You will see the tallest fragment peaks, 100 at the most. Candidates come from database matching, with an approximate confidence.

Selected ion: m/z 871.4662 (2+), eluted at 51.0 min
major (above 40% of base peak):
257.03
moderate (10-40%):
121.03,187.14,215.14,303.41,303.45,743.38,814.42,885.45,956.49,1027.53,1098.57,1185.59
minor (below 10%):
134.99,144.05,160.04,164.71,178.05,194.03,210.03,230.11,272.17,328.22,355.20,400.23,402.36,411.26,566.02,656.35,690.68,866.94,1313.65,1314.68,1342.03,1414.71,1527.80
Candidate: TIITQSAAAAASQQQPR
Match probability: 0.99
PTMs: none | Formula: C72H124N24O26 | Theoretical neutral mass: 1740.9119 Da | Precursor error: +3.4 ppm | Backbone bonds with an ion: 13 of 16 | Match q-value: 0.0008 | Protein: HDAg domain-containing protein (Dvir\GJ14299, B4MBH4) | Position in protein: 1122-1138 | Species: Drosophila virilis | Measured neutral mass: 1740.918 Da
Fragment matches:
a2: 187.14
b2: 215.14
internal-TQ: 230.11
y2: 272.17
b3: 328.22
y3: 400.23
b4-H2O: 411.26
y5: 656.35
y6: 743.38
y7: 814.42
y8: 885.45
y9: 956.49
y10: 1027.53
y11: 1098.57
y12: 1185.59
y13: 1313.65
y14: 1414.71
y15: 1527.80

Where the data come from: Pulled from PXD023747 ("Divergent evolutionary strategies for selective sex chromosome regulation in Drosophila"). The sample material stems from Drosophila virilis. Recorded for this sample: treatment: FLAG pull-down of MSL2vir-FLAG; extract: anti-FLAG affinity purification, on-bead tryptic digest. Protein cleavage by trypsin. MS2 spectra: HCD, acquired on Q Exactive HF.